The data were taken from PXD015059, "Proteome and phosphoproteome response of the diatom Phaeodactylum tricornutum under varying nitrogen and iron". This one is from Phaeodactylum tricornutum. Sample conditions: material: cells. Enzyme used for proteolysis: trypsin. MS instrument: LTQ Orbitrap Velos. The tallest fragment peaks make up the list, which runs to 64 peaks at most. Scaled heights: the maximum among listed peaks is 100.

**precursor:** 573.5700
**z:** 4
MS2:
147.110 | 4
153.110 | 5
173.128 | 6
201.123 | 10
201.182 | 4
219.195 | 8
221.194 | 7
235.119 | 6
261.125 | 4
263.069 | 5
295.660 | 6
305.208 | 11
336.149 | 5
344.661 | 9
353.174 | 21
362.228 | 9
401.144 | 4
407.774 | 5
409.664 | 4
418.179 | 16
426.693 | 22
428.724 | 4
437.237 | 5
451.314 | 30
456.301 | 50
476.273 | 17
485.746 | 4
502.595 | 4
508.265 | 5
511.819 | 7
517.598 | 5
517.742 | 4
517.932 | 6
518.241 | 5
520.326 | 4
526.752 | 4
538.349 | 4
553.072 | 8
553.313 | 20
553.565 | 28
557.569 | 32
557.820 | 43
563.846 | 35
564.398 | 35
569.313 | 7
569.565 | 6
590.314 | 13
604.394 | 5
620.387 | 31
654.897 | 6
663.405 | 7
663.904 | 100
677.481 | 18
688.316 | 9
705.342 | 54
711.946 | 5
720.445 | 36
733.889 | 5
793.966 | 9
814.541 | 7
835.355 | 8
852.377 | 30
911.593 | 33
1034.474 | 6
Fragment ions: y(1) (451.314); y(2) (564.398); y(3) (677.481); y(4) (814.541); y(4)^2 (407.774); y(5) (911.593); y(5)^2 (456.301); y(6)^2 (520.326); y(7)^2 (563.846); y(8)^2 (620.387); y(9)^2 (663.904); y(10)^2 (720.445); y(11)^2 (793.966); b(1) (362.228); b(2) (476.273); b(3) (590.314); b(4) (705.342); b(5) (852.377); y(6)-NH3^2 (511.819); y(9)-H2O^2 (654.897); b(4)-NH3 (688.316); b(5)-NH3 (835.355); b(7)-H2O (1034.474); precursor-CH4SO^4 (557.569); precursor-NH3^4 (569.313); LS-CO internal (173.128); LS internal (201.123); PH internal (235.119); M(ox)L internal (261.125); DM(ox) internal (263.069); precursor-CH4SO^4 M+1 (557.820); precursor-NH3^4 M+1 (569.565)
First choice: (itraq8)-GNNDM(ox)LSISQPHIIK(itraq8), confident
Modified residues: an iTRAQ 8-plex tag on the N-terminus, oxidation on M5 and an iTRAQ 8-plex tag on K15; Elemental formula: C85[13C]14H167N27[15N]2O30S; Intensity explained: 72%; Backbone bonds with an ion: 14 of 14; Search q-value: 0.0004; Source protein: Methionine synthase (METH, B7GBG7); Precursor neutral mass: 2290.251 Da; Order taken from the database: none